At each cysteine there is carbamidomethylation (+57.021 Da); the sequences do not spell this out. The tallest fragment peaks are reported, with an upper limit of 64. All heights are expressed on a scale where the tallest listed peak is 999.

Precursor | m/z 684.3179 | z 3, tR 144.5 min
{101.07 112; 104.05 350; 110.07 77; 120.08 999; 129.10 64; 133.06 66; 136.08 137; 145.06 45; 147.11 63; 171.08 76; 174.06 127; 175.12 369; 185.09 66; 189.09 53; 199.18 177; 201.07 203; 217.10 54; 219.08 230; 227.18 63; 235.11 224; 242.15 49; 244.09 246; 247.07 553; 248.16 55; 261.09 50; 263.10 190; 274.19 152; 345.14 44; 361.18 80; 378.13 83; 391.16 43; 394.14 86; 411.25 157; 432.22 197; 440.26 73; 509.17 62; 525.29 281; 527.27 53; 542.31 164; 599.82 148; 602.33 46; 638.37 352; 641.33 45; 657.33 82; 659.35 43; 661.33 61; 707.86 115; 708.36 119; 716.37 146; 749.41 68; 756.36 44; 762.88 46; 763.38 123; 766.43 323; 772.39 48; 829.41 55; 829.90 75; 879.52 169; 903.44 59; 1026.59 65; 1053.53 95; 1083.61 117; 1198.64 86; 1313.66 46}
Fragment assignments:
120.08,immonium F
247.07,b2+
175.12,y1+
638.37,y5+
104.05,immonium M
766.43,y6+
525.29,y4+
244.09,int(DQ)
219.08,a2+
235.11,int(DF-CO)
263.10,int(DF)
879.52,y7+
542.31,y9++
411.25,y3+
274.19,y2+
599.82,y10++
763.38,y13-NH3++
708.36,y12++ 13C
1083.61,y9+
707.86,y12++
101.07,immonium Q
394.14,b3+
1198.64,y10+
378.13,int(DFD)
657.33,y11++
110.07,immonium H
829.90,y14++ 13C
440.26,y7++
749.41,y6-NH3+
1026.59,y8+
509.17,b4+
829.41,y14++
242.15,int(LQ)
762.88,y13-H2O++
1313.66,y11+
345.14,int(DQT)
391.16,int(FDQ)
Top candidate: MDFDQTDN[Deamidated]GFLQLNHVR, 0.99
Modified residues: deamidation on N8
Chemical formula: C88H131N25O30S
Calculated monoisotopic mass: 2049.9214 Da
Backbone bonds with an ion: 15 of 16
Protein match: Peroxisomal acyl-coenzyme A oxidase 2 (ACOX2, Q99424)
Protein positions: 245-261
Taxon: Homo sapiens
Neutral mass: 2049.932 Da

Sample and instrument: Sampled organism(s): Homo sapiens. Recorded for this sample: method: Q Exactive, LC-MS/MS. The proteins had been digested by trypsin. Peptide fragmentation: HCD.